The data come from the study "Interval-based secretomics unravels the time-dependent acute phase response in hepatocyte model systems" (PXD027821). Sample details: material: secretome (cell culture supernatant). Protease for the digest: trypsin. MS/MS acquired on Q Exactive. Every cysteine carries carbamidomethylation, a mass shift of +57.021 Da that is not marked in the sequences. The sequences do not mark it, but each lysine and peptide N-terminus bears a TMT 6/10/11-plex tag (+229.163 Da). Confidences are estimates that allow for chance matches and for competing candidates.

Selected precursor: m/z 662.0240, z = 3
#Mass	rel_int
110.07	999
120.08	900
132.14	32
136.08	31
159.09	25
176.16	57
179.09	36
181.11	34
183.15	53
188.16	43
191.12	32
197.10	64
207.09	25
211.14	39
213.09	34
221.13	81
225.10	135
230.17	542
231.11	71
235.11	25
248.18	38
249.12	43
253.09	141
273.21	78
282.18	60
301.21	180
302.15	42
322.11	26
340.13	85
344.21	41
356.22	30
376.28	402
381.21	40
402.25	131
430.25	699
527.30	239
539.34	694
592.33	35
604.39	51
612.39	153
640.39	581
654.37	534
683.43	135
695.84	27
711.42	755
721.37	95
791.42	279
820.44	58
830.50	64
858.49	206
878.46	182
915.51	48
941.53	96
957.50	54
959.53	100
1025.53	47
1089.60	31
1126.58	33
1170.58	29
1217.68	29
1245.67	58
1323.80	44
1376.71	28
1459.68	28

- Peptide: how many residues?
  Residue count: 13.

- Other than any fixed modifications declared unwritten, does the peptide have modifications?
  No.

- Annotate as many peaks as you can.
  imm. H	110.07
imm. F	120.08
imm. Y	136.08
int. PL-CO	183.15
int. SH-CO	197.10
int. SH-H2O	207.09
int. PL	211.14
int. FT-CO	221.13
int. SH	225.10
tag ion	230.17
int. FT-H2O	231.11
int. FS	235.11
int. FT	249.12
int. HD	253.09
a1+	273.21
int. PLA	282.18
b1+	301.21
int. SHD-H2O	322.11
int. SHD	340.13
y1+	376.28
a2+	402.25
b2+	430.25
b3+	527.30
y2+	539.34
a4+	612.39
b4+	640.39
y3+	654.37
a5+	683.43
b5+	711.42
y4+	791.42
a6+	830.50
b6+	858.49
y5+	878.46
b7-H2O+	941.53
b7+	959.53
y6+	1025.53
y7+	1126.58

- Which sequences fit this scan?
  1) AEPLAFTFSHDYK (prob. 0.99)

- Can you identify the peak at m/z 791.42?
  Ion: y4+. m/z: 791.42. Corresponds to the last 4 residues (HDYK), charge 1+.

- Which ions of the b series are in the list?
  b1, b2, b3, b4, b5, b6 and b7.

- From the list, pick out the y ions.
  y1, y2, y3, y4, y5, y6 and y7.